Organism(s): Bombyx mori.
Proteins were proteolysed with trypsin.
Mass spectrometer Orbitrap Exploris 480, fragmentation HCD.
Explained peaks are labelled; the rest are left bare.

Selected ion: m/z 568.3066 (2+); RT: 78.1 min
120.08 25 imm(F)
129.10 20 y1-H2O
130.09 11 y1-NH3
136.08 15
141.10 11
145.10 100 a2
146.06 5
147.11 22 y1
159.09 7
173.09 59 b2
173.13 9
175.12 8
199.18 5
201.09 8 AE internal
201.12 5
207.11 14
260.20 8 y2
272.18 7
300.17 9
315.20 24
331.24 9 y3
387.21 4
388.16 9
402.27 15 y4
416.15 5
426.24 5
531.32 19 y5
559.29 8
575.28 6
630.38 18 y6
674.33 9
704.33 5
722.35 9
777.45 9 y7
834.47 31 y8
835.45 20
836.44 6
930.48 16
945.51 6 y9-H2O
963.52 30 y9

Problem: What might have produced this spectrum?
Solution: TAEGFVEAALK
How sure: 99%

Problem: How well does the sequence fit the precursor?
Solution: Error in ppm: +5.8 (calculated m/z 568.3033).

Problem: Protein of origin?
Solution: protein disulfide-isomerase (A0A8R1WL22), residues 116 to 126.

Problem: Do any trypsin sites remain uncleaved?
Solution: No.